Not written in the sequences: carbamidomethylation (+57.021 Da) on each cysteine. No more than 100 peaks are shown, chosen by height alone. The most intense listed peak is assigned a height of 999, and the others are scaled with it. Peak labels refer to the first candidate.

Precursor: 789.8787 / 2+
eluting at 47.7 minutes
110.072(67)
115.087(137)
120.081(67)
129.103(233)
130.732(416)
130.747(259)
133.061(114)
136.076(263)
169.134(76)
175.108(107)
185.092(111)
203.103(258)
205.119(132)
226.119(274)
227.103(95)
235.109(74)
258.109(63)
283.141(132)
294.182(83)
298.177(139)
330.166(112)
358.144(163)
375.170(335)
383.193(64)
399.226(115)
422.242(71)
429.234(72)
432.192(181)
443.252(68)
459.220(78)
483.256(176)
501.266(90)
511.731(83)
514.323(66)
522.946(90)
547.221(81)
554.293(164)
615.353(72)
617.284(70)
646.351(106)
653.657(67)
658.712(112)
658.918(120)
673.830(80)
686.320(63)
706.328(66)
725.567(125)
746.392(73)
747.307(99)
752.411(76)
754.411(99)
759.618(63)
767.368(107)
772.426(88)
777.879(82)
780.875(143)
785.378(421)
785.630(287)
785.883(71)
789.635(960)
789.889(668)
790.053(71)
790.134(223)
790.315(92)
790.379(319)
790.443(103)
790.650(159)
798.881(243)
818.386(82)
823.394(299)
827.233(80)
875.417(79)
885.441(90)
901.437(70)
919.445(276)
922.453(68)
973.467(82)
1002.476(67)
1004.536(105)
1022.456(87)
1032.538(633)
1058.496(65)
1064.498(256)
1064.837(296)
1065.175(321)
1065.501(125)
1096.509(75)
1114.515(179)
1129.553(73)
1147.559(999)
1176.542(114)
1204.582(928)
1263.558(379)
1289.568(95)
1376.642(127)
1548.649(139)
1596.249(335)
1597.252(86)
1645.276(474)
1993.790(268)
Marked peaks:
| m/z | ion |
|---|---|
| 375.170 | y3 +PQM |
| 432.192 | y4 +G |
| 547.221 | y5 +D |
| 1176.542 | y11 |
| 1263.558 | y12 +S |
| 1376.642 | y13 +I |
| 203.103 | b2 +TT |
| 646.351 | b6 |
| 818.386 | b8 +DG |
| 919.445 | b9 +T |
| 1032.538 | b10 +L |
| 1147.559 | b11 +D |
| 1204.582 | b12 +G |
| 358.144 | y3-NH3 |
| 185.092 | b2-H2O |
| 298.177 | b3-H2O |
| 901.437 | b9-H2O |
| 1129.553 | b11-H2O |
| 175.108 | a2 |
| 1004.536 | a10 |
| 780.875 | prec-H2O^2 |
| 283.141 | int(GPQ) |
| 330.166 | int(TLD) |
| 383.193 | int(LDGP) |
Top hit: TTISSRDGTLDGPQM
Confidence in the match: 99%
Molecular formula: C63H107N19O26S; Mass error: +4.6 ppm; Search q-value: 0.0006

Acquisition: Sample from Homo sapiens. The study profiles MHC class I-presented peptides of human induced pluripotent stem cells to find pluripotency-associated peptides that could serve as shared tumor-specific antigens. Three iPSC lines were analysed either untreated or after interferon gamma treatment to raise MHC-I levels, each in two technical injections. Cell pellets lysed in detergent buffer, MHC-I complexes immunoprecipitated with W6/32 beads, acid-eluted, peptides desalted on C18 stage tips; nanoLC C18 (56 or 106 min gradient) on Q Exactive HF, positive mode, top-20 DDA. Recorded for this sample: strain: Fibro-iPSC; material: cells; treatment: untreated; extract: MHC class I immunoprecipitation (W6/32). No protease was used to prepare these peptides. The measurements were made on Q Exactive HF.